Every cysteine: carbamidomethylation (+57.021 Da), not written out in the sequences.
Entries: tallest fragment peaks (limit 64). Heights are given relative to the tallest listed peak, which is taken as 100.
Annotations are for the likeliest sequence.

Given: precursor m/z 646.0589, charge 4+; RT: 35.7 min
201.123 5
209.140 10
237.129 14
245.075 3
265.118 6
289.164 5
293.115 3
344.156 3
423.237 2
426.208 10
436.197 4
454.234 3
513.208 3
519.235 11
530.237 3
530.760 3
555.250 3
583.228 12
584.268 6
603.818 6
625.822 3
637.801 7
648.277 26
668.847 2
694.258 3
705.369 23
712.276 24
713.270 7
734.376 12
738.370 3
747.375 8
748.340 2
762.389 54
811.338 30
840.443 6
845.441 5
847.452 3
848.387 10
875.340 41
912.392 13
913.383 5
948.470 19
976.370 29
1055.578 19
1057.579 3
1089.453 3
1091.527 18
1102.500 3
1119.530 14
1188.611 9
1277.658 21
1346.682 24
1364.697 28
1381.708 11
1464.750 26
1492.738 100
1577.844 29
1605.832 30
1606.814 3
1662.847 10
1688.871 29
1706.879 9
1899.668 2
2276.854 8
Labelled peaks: y2 +NR (289.164); y3 +M[+15.9949] (436.197); y4 +M[+15.9949] (583.228); y5 +E (712.276); y6 +Y (875.340); y7 +T (976.370); y8 +L (1089.453); b4 (426.208); b5 +E (555.250); b11++ (603.818); b12 +A (1277.658); b13 +S (1364.697); b14 +Q (1492.738); b15 +L (1605.832); b16 +T (1706.879); y4-CH4SO (519.235); y5-CH4SO (648.277); y5-H2O (694.258); y6-CH4SO (811.338); y7-CH4SO (912.392); b11-H2O (1188.611); b13-H2O (1346.682); b14-NH3++ (738.370); b16-H2O (1688.871); b16-NH3++ (845.441); a14 (1464.750); a15 (1577.844); internal-DE (245.075); internal-TY (265.118); internal-YE (293.115)
Candidate peptides:
1) RPGDEIRPPTSASQLTYEM[+15.9949]M[+15.9949]NR: confident
Mods: oxidation on M19 and oxidation on M20
Theoretical neutral mass: 2580.2061 Da
Error: +0.2 ppm
Matched intensity: 64%
Measured neutral mass: 2580.206 Da
Order not shown by the fragments: R1-D4, I6-S11, N21-R22
Another precursor seems to contribute: TAGNWGPNATFR (2+), giving b4 (344.156); y3 (423.237); b5 (530.237); y6 (705.369); y7 (762.389); y8 (948.470); y10 (1119.530)

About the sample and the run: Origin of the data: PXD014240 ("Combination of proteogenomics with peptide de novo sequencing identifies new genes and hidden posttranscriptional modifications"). The biological source of the sample is Sordaria macrospora. Experimental condition: strain: R19027 (wild type); genotype: wild type; genome: PRJNA391581; material: mycelium; time: 7 days; medium: BMM liquid medium; method: trypsin digestion, pH 8. Proteins were cut into peptides with trypsin.